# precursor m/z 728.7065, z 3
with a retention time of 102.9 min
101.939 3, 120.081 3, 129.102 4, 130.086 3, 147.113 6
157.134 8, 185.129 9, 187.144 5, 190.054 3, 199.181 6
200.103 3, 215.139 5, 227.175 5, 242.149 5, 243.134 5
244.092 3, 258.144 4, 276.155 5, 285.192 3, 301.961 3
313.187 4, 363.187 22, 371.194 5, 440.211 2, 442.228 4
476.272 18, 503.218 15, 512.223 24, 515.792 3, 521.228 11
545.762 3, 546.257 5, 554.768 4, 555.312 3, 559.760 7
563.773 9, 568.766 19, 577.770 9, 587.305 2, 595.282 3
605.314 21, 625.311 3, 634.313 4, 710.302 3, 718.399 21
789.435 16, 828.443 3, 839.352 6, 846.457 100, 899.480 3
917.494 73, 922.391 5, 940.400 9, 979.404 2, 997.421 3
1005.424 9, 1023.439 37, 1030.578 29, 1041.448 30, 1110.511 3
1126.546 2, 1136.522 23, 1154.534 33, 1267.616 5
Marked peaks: 129.102: y1-H2O, 130.086: y1-NH3, 147.113: y1, 157.134: IA-CO internal, 185.129: IA internal, 187.144: LT-CO internal, 199.181: II-CO internal, 200.103: AGA internal, 215.139: LT internal, 227.175: II internal, 242.149: IAG internal, 243.134: EL internal, 244.092: b3, 258.144: y2-H2O, 276.155: y2, 313.187: IAGA internal, 363.187: y3, 371.194: GALE internal, 440.211: b5-H2O, 476.272: y4, 512.223: b10-H2O++, 515.792: y10++, 521.228: b10++, 568.766: b11-H2O++, 577.770: b11++, 587.305: y5-H2O, 595.282: b6, 605.314: y5, 625.311: b12-H2O++, 634.313: b12++, 718.399: y6, 789.435: y7, 828.443: y8-H2O, 839.352: b8, 846.457: y8, 899.480: y9-H2O, 917.494: y9, 922.391: b9-H2O, 940.400: b9, 1023.439: b10-H2O, 1030.578: y10, 1041.448: b10, 1136.522: b11-H2O, 1154.534: b11, 1267.616: b12
Ranked matches:
#1 GGELTHDETTIIAGALELSEK (prob. 99%)
Elemental formula: C93H154N24O36; Monoisotopic mass: 2183.0958 Da; Precursor mass error: +0.9 ppm; Intensity explained: 88%

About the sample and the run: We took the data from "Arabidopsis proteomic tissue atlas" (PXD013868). The sample was taken from Arabidopsis thaliana. Recorded for this sample: strain: Columbia-0; genotype: wild type. Digestion enzyme: trypsin. MS/MS on Q Exactive HF, fragmentation by HCD.